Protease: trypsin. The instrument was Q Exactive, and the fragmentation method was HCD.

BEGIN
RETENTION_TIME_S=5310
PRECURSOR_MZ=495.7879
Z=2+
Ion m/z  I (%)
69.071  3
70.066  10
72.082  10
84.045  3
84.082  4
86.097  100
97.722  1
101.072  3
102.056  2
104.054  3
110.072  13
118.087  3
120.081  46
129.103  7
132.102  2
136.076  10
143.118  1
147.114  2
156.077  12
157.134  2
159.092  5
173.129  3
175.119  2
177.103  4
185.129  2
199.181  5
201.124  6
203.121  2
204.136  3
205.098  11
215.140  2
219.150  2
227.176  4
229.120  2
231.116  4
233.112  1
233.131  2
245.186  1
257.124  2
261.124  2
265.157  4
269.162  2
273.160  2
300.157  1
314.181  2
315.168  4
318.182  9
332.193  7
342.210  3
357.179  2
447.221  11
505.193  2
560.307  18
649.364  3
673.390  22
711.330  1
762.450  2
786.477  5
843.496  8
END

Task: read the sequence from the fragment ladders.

Since the precursor at m/z 495.7879 has charge 2+, its neutral mass is 989.561 Da.

Series: y; read from: C-terminus; start: water plus a proton (19.018):
y1 147.114: +128.096 = K
y2 204.136: +57.022 = G
y3 332.193: +128.057 = Q
y4 447.221: +115.028 = D
y5 560.307: +113.086 = L/I
y6 673.390: +113.083 = L/I
y7 786.477: +113.087 = L/I
y8 843.496: +57.019 = G
MH+ - last y ion: 147.07 = F

Here is the b series, read from the N-terminus and starting from a proton (1.007):
b2 205.098: +204.091 = a gap consistent with F + G
b3 318.182: +113.084 = L/I

The peptide assignment is FGILLDQGK, for which the calculated mass is 989.555 Da. The ladders do not distinguish L from I.

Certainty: almost certain, 99%
Ions assigned: [(147.11, "y1"), (204.14, "y2"), (332.19, "y3"), (447.22, "y4"), (560.31, "y5"), (673.39, "y6"), (786.48, "y7"), (843.50, "y8"), (205.10, "b2"), (318.18, "b3"), (129.10, "y1-H2O"), (314.18, "y3-H2O"), (315.17, "y3-NH3"), (177.10, "a2"), (199.18, "int. IL-CO"), (201.12, "int. LD-CO"), (227.18, "int. IL"), (229.12, "int. LD"), (357.18, "int. LDQ"), (84.05, "immonium Q-NH3"), (84.08, "immonium K-NH3"), (86.10, "immonium L/I"), (101.07, "immonium Q"), (120.08, "immonium F")]